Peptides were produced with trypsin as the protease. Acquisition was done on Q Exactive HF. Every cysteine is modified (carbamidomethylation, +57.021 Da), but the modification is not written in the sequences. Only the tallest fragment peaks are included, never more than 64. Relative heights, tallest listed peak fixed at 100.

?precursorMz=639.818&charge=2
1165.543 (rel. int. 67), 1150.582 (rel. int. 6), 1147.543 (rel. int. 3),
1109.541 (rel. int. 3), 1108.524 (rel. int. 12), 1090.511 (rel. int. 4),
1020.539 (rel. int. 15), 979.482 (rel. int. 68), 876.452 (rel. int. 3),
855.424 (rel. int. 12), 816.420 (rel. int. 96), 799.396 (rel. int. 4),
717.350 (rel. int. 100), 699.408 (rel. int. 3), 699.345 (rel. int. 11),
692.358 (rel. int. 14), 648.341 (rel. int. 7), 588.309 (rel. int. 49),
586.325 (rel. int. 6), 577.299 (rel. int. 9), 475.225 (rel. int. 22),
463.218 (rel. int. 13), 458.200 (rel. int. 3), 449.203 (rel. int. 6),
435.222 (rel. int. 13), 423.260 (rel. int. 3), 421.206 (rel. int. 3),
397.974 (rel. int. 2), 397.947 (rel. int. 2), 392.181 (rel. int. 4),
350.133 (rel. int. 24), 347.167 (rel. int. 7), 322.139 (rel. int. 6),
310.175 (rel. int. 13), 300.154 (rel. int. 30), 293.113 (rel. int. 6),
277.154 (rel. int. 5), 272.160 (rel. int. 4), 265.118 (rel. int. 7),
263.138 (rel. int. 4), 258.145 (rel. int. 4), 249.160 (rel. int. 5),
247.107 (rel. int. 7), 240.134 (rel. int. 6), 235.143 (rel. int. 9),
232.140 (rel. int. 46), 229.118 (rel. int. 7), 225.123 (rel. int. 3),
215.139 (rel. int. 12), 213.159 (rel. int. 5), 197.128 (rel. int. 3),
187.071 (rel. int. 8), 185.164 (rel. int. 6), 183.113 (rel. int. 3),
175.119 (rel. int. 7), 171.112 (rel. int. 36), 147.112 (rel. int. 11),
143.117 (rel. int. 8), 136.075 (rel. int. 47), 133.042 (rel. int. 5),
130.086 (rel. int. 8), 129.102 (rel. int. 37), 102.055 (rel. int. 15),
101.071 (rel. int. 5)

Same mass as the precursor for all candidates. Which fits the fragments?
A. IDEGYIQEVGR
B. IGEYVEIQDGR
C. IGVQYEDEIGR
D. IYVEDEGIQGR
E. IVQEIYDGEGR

B

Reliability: near certain
Interpreted peaks: 101.07 (immonium Q); 102.06 (immonium E); 136.08 (immonium Y); 143.12 (a2); 171.11 (b2); 175.12 (y1); 187.07 (internal GE); 229.12 (internal VE); 232.14 (y2); 235.14 (internal YV-28); 263.14 (internal YV); 265.12 (internal EY-28); 272.16 (a3); 293.11 (internal EY); 300.15 (b3); 347.17 (y3); 350.13 (internal GEY); 392.18 (internal EYV); 435.22 (a4); 449.20 (internal GEYV); 458.20 (y4-17); 463.22 (b4); 475.23 (y4); 588.31 (y5); 699.35 (y6-18); 717.35 (y6); 799.40 (y7-17); 816.42 (y7); 979.48 (y8); 1090.51 (y9-18); 1108.52 (y9); 1147.54 (y10-18); 1165.54 (y10)
Further peaks fit a co-eluting peptide: KESYAIYIYK (2+, m/z 639.34): 147.11 (y1); 258.15 (b2); 310.18 (y2); 423.26 (y3); 586.33 (y4); 692.36 (b6); 699.41 (y5); 855.42 (b7); 1020.54 (y8)